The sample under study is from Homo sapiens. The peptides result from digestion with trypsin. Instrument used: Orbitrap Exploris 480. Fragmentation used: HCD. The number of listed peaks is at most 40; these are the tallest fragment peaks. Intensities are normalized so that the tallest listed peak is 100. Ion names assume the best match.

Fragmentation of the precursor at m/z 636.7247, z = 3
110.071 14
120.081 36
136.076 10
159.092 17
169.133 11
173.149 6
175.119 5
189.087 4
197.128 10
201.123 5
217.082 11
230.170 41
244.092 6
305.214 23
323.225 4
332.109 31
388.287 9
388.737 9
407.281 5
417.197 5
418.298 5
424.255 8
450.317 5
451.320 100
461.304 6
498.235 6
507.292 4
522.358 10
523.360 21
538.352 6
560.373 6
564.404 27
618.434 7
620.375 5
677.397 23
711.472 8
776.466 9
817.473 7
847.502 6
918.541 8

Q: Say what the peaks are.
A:
mz,ion
451.320,y1 +K[TMTpro]
564.404,y2 +I
507.292,b2 +[TMTpro]-MA
620.375,b3 +L
677.397,b4 +G
776.466,b5 +V
847.502,b6 +A
918.541,b7 +A
305.214,intact tag

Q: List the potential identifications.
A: [TMTpro]-MALGVAAINQAIK[TMTpro], 0.99